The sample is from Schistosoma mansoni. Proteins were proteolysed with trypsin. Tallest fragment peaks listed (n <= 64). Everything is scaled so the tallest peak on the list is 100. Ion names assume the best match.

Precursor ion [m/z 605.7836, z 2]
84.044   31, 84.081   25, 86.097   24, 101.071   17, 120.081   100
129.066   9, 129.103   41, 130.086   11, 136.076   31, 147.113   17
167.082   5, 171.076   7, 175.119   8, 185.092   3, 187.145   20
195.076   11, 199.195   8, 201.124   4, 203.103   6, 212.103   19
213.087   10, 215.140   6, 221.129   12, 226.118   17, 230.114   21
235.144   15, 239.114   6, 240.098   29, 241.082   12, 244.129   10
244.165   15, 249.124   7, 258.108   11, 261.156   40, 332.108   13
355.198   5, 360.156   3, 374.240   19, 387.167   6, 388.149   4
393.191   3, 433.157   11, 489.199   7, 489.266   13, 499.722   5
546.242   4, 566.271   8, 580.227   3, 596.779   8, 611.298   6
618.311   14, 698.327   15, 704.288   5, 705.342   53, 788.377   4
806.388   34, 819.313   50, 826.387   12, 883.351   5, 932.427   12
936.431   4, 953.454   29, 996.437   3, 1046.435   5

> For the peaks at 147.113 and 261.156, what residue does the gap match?
Subtraction gives 114.043, which matches the residue mass of asparagine (N) (114.043).

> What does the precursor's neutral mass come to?
Take the m/z, subtract 1.00728, multiply what remains by 2, and you get 1209.553 Da.

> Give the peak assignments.
147.113 is y1 +K; 261.156 is y2 +N; 374.240 is y3 +I; 489.266 is y4 +D; 618.311 is y5 +E; 705.342 is y6 +S; 806.388 is y7 +T; 953.454 is y8 +F; 258.108 is b2 +QE; 129.103 is y1-H2O; 130.086 is y1-NH3; 244.129 is y2-NH3; 788.377 is y7-H2O; 936.431 is y8-NH3; 240.098 is b2-H2O; 241.082 is b2-NH3; 387.167 is b3-H2O; 388.149 is b3-NH3; 489.199 is b4-NH3; 704.288 is b6-H2O; 819.313 is b7-H2O; 1046.435 is b9-H2O; 101.071 is a1; 230.114 is a2; 596.779 is parent-H2O++; 221.129 is internal FT-CO; 249.124 is internal FT; 332.108 is internal SED; 433.157 is internal TSED; 84.044 is E-H2O immonium; 84.081 is K-NH3 immonium; 86.097 is L/I immonium; 120.081 is F immonium

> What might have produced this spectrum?
QEFTSEDINK (confidence 99%)

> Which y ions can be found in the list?
y1, y2, y3, y4, y5, y6, y7 and y8.